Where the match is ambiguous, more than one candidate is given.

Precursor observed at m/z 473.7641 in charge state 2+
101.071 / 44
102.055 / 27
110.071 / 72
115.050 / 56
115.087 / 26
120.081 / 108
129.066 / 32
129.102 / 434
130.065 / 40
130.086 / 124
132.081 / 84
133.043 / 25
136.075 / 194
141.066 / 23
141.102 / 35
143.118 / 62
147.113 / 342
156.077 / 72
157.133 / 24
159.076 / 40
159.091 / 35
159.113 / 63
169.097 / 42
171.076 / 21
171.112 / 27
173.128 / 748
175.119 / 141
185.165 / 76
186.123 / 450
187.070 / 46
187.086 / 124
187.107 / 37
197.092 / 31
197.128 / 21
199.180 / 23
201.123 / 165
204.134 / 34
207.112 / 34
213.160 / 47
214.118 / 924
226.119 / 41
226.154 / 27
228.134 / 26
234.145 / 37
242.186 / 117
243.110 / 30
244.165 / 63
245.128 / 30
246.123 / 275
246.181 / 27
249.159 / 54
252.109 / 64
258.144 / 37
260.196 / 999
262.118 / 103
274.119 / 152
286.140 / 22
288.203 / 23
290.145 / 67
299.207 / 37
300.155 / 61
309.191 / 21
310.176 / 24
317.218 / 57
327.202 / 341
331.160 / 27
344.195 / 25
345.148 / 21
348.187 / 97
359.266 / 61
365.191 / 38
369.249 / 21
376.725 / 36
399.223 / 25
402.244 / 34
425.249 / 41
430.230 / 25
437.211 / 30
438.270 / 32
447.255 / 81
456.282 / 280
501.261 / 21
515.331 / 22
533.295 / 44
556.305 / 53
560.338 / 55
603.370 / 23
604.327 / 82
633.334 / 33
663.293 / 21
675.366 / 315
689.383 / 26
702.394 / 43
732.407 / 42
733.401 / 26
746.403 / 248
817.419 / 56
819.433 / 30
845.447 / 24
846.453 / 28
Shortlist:
  SLGEIVNSK (99%)
Modified residues: none; Formula: C40H71N11O15; Precursor error: +0.6 ppm; Bonds covered: 7 of 8; Residues whose order the peaks leave open: S1-L2
Interpreted peaks:
102.055,immonium E
129.102,y1-H2O
130.086,y1-NH3
147.113,y1
173.128,a2
201.123,b2
234.145,y2
258.144,b3
300.155,int LGE
327.202,int IVN
331.160,y3-NH3
348.187,y3
365.191,y7-NH3++
399.223,int GEIV
430.230,y4-NH3
447.255,y4
560.338,y5
689.383,y6
746.403,y7

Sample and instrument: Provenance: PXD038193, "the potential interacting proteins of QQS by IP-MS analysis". Material from Arabidopsis thaliana was analysed. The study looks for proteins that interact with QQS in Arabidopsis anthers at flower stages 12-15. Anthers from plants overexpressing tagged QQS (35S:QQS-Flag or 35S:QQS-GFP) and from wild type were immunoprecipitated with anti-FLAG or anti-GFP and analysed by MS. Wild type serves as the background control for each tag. Experimental condition: material: anthers; time: flower stage 12-15; genotype: QQS overexpression (35S:QQS-GFP); extract: anti-GFP immunoprecipitation. The digest was prepared with trypsin. Instrument: LTQ (fragmentation by HCD).